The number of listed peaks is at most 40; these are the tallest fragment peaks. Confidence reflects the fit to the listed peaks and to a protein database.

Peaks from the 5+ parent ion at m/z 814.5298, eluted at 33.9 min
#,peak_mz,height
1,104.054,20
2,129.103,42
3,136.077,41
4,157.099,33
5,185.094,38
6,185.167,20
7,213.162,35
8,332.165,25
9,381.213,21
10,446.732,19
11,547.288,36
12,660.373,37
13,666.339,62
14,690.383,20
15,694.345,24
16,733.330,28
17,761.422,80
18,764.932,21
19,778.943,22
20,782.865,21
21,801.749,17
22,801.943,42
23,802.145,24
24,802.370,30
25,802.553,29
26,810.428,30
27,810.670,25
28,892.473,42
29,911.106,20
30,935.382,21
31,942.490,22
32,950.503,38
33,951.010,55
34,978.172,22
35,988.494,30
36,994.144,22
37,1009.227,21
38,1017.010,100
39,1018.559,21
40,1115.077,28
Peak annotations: nothing assigned
Matches: no reliable match
Observed mass: 4067.613 Da

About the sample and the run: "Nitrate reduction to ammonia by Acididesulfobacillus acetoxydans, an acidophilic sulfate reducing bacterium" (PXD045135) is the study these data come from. The sample material stems from Acididesulfobacillus acetoxydans. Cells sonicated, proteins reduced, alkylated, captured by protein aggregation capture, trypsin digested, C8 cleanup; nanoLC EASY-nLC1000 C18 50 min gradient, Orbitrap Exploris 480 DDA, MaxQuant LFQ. The sample: strain: DSM 29876; material: cells; medium: anoxic basal medium with glycerol and yeast extract; time: mid-exponential phase; treatment: sulfate as electron acceptor (20 mM sulfate). Proteins were proteolysed with trypsin. Tandem mass spectra were obtained on Orbitrap Exploris 480 by means of HCD fragmentation.